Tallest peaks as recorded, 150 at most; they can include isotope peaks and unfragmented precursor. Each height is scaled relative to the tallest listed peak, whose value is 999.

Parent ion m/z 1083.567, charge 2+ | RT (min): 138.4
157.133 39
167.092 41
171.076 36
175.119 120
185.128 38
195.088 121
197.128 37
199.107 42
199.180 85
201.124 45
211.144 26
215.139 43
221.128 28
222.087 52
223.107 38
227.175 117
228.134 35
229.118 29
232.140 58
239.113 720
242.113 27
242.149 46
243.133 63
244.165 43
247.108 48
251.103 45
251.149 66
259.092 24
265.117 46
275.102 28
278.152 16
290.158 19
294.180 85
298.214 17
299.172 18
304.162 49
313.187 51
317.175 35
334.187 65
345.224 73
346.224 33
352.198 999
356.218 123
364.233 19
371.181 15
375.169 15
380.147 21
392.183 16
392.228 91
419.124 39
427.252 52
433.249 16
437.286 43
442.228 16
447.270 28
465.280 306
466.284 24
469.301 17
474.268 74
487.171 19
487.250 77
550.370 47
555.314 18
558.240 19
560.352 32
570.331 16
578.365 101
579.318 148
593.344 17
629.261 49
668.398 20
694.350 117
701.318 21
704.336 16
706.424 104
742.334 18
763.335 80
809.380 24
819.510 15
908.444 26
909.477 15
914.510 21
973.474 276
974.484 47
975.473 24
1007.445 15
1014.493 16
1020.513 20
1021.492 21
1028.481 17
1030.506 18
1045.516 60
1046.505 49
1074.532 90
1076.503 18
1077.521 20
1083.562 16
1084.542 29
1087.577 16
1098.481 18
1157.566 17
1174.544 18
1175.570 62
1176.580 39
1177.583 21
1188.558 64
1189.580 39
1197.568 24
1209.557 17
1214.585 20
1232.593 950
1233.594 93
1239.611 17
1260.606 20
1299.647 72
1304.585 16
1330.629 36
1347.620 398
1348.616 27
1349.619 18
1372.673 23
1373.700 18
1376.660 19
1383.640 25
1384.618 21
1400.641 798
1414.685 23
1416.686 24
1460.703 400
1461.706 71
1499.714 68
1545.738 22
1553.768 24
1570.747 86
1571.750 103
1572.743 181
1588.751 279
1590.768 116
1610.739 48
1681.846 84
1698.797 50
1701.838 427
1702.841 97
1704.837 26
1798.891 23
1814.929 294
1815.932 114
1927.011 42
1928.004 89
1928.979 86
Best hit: THLLLQLDGTTPIC[Carbamidomethyl]EEIGR
Match probability: 99%
Chemical formula: C93H156N26O31S
Monoisotopic mass: 2165.1151 Da
Source protein: Mitochondrial-processing peptidase subunit beta (A0A3Q0KC72)
Location: 391-409
Organism: Schistosoma mansoni
Measured neutral mass: 2165.119 Da
Annotated peaks: y(1) at 175.119 | y(2) at 232.140 | y(3) at 345.224 | y(4) at 474.268 | y(6) at 763.335 | y(8) at 973.474 | y(9) at 1074.532 | y(10) at 1175.570 | y(11) at 1232.593 | y(12) at 1347.620 | y(13) at 1460.703 | y(14) at 1588.751 | y(15) at 1701.838 | y(16) at 1814.929 | y(17) at 1928.004 | b(2) at 239.113 | b(3) at 352.198 | b(4) at 465.280 | b(5) at 578.365 | b(6) at 706.424 | b(7) at 819.510 | y(10)-H2O at 1157.566 | y(11)-H2O at 1214.585 | y(14)-H2O at 1570.747 | b(3)-H2O at 334.187 | b(4)-H2O at 447.270 | b(5)-H2O at 560.352 | a(4) at 437.286 | a(5) at 550.370 | precursor^2 at 1083.562 | internal-TP at 199.107 | internal-LL-CO at 199.180 | internal-LD-CO at 201.124 | internal-PI at 211.144 | internal-EI-CO at 215.139 | internal-LL at 227.175 | internal-LD at 229.118 | internal-LQ at 242.149 | internal-EI at 243.133 | internal-HL at 251.149 | internal-EE at 259.092 | internal-HLL at 364.233 | internal-C[Carbamidomethyl]EE at 419.124 | internal-PIC[Carbamidomethyl]EE at 629.261 | y(3) 13C at 346.224 | b(4) 13C at 466.284 | y(8) 13C at 974.484 | y(10) 13C at 1176.580 | y(10) 13C2 at 1177.583 | y(11) 13C at 1233.594 | y(12) 13C at 1348.616 | y(12) 13C2 at 1349.619 | y(13) 13C at 1461.706 | y(14)-H2O 13C at 1571.750 | y(14)-H2O 13C2 at 1572.743 | y(15) 13C at 1702.841 | y(16) 13C at 1815.932

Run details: Sample: Schistosoma mansoni. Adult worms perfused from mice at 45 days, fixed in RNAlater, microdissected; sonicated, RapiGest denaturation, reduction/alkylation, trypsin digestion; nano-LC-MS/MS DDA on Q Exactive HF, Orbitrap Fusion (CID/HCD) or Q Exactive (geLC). The proteins had been digested by trypsin.